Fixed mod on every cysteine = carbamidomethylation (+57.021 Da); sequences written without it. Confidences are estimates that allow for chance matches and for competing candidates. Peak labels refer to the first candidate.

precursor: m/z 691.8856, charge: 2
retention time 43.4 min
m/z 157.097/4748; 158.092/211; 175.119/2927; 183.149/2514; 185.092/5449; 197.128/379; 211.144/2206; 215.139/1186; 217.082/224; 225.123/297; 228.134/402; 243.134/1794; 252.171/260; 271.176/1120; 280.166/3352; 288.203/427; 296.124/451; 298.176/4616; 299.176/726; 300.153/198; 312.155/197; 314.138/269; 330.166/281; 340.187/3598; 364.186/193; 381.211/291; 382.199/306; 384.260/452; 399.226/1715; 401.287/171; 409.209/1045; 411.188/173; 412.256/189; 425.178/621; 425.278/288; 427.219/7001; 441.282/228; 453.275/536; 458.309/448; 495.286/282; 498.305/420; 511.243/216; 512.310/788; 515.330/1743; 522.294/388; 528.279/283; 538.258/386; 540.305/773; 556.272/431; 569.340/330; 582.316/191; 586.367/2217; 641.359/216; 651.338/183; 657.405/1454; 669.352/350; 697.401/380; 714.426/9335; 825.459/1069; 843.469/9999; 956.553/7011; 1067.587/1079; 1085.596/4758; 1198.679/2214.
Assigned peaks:
  175.12 y_1+ +R
  288.20 y_2+ +L
  401.29 y_3+ +L
  458.31 y_4+ +G
  515.33 y_5+ +G
  586.37 y_6+ +A
  657.41 y_7+ +A
  714.43 y_8+ +G
  843.47 y_9+ +E
  956.55 y_10+ +I
  1085.60 y_11+ +E
  1198.68 y_12+ +L
  185.09 b_2+ +SP
  298.18 b_3+ +L
  427.22 b_4+ +E
  540.31 b_5+ +I
  669.35 b_6+ +E
  158.09 y_1-NH3+
  271.18 y_2-NH3+
  384.26 y_3-NH3+
  441.28 y_4-NH3+
  498.31 y_5-NH3+
  569.34 y_6-NH3+
  697.40 y_8-NH3+
  825.46 y_9-H2O+
  1067.59 y_11-H2O+
  280.17 b_3-H2O+
  409.21 b_4-H2O+
  522.29 b_5-H2O+
  651.34 b_6-H2O+
  157.10 a_2+
  399.23 a_4+
  512.31 a_5+
  183.15 int. PL-CO
  211.14 int. PL
  215.14 int. LE-CO
  225.12 int. LE-H2O
  228.13 int. GGL
  243.13 int. LE
  300.15 int. IEG
  340.19 int. PLE
  582.32 int. PLEIE
Peptide matches:
1. SPLEIEGAAGGLLR, probability 99%
Calculated mass: 1381.7565 Da; Share of listed intensity explained: 93%; Bonds covered: 12 of 13; Precursor neutral mass: 1381.757 Da; Order not fixed by the main ion series: S1-P2

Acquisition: Recorded for this sample: run type: standard. Fragmentation technique: HCD. Source: synthetic peptides.